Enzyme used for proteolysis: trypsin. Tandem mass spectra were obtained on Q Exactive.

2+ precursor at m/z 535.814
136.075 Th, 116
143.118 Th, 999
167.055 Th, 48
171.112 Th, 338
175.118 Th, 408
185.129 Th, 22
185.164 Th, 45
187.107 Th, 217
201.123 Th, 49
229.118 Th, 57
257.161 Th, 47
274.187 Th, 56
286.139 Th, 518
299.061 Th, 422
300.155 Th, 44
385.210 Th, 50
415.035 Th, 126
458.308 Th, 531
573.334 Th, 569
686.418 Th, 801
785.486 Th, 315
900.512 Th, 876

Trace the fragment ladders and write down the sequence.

With m/z 535.814 and charge 2+, the precursor has a neutral mass of 1069.613 Da.

From a start of water plus a proton (19.018), the y ions read from the C-terminal end:
y1 175.118: +156.100 = R
y2 274.187: +99.069 = V
y4 458.308: +184.121 = a gap that may be A + L/I (this step gives no order)
y5 573.334: +115.026 = D
y6 686.418: +113.084 = L/I
y7 785.486: +99.068 = V
y8 900.512: +115.026 = D
Taking the last y ion from MH+ leaves 170.11 = a gap that may be A + V, or G + L/I (this step gives no order)

Stepping through the b ions from the N-terminus, beginning from a proton (1.007):
b2 171.112: +170.105 = a gap that may be A + V, or G + L/I (this step gives no order)
b3 286.139: +115.027 = D
b4 385.210: +99.071 = V

That gives [gap 170.105]DVLD[gap 184.121]VR; these steps do not settle the rest. L is written for L/I.

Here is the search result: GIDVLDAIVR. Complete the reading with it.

GI weighs 170.106, for the gap of 170.105.
AI weighs 184.121, for the gap of 184.121.
The whole peptide comes to 1069.613 Da, against 1069.613 measured.

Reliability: 99%
Annotation:
143.118  a2
171.112  b2
175.118  y1
185.129  internal AI
201.123  internal ID-28
229.118  internal ID
257.161  y2-17
274.187  y2
286.139  b3
300.155  internal LDA
385.210  b4
458.308  y4
573.334  y5
686.418  y6
785.486  y7
900.512  y8